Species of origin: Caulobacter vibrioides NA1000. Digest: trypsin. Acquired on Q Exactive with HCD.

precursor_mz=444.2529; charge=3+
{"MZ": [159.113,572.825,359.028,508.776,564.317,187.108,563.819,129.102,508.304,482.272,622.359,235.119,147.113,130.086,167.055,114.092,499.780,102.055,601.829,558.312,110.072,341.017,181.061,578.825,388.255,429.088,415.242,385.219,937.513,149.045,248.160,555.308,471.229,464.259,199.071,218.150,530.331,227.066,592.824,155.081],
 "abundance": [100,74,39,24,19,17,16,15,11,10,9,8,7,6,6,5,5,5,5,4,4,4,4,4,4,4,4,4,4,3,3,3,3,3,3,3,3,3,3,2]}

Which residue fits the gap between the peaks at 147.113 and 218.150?
Subtraction gives 71.037, which matches the residue mass of alanine (A) (71.037).

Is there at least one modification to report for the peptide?
Nope.

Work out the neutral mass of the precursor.
1329.737 Da. Working: subtract the proton mass 1.00728 from the m/z, then multiply by 3.

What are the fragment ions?
y1: 147.11
y2: 218.15
y4: 388.26
y9²⁺: 508.30
y10²⁺: 572.83
y11²⁺: 622.36
y11³⁺: 415.24
b2: 187.11
b11²⁺: 592.82
y1-H2O: 129.10
y1-NH3: 130.09
y10-H2O²⁺: 563.82
y10-NH3²⁺: 564.32
a2: 159.11
int(IRD): 385.22
imm(E): 102.06

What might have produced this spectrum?
SVESIRDRLGAK (confidence 0.99)